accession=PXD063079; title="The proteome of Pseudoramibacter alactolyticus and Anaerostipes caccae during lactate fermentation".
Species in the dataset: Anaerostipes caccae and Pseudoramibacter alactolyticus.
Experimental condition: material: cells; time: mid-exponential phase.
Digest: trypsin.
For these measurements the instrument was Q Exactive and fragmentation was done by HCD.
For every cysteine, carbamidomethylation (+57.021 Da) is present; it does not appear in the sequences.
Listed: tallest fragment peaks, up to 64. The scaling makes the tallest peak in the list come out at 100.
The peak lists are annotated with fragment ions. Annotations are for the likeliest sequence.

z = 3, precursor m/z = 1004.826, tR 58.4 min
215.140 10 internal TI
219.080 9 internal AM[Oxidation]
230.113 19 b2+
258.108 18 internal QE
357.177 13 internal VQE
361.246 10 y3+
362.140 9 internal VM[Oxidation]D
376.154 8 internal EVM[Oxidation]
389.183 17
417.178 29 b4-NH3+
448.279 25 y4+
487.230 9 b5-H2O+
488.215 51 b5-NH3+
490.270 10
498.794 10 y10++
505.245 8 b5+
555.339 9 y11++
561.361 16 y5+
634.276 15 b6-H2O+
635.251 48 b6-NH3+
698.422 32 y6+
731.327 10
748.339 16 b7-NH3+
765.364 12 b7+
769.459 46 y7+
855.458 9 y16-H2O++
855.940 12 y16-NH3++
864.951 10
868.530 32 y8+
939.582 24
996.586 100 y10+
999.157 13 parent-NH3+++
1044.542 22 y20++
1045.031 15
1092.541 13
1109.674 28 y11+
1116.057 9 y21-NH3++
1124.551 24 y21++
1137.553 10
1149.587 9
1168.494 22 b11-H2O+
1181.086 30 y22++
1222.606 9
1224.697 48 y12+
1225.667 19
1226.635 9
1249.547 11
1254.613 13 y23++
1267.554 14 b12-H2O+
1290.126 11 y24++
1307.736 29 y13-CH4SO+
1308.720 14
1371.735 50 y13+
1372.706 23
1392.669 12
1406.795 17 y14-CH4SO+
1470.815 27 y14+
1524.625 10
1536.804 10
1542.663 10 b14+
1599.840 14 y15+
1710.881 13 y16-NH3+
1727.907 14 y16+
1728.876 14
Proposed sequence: QTGFAM[Oxidation]LCSSSVQEVM[Oxidation]DLGAVAHLSTIK
ID confidence: firm, 99%
Mods: oxidation on M6 and oxidation on M16 | Backbone bonds with an ion: 19 of 27 | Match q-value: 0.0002 | Measured neutral mass: 3011.456 Da | Stretches of unproven order: Q1-T2, G3-F4, S9-V12, G19-A20, T26-K28